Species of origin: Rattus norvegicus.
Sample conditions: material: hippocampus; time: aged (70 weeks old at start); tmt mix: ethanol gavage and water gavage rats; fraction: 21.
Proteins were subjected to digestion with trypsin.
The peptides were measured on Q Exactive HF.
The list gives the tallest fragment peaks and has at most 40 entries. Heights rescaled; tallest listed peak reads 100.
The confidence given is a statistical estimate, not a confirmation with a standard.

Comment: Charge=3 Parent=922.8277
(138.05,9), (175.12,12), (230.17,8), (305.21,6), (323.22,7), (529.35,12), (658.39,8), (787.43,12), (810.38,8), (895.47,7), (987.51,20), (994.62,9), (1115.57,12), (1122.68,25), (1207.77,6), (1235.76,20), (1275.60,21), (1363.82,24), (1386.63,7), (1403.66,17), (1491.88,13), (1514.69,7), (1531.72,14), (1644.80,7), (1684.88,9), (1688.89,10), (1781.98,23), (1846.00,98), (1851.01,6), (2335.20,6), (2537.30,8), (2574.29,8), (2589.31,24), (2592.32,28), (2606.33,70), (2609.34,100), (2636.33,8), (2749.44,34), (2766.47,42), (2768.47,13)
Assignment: [+304.2071]-QK[+304.2071]EQLQQC[+57.0215]QAEEEAGLLR
Conf.: confident, 99%
Monoisotopic mass: 2765.4627 Da
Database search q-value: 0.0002
Protein: Serine/threonine-protein kinase TAO2 (Taok2, Q9JLS3)
Position in protein: 618-635
Protein's organism: Rattus norvegicus
Residues whose order the peaks leave open: Q1-E3, A14-L17
Fragment ions: {"2766.47": "precursor", "1122.68": "b4", "1363.82": "b6", "1275.60": "y11", "987.51": "y9", "1235.76": "b5", "1403.66": "y12", "1531.72": "y13", "1491.88": "b7", "787.43": "y7", "175.12": "y1", "1115.57": "y10", "529.35": "y5", "994.62": "b3", "658.39": "y6", "1644.80": "y14", "1386.63": "y12-17", "1514.69": "y13-17", "1207.77": "a5", "1851.01": "b10", "305.21": "tag ion"}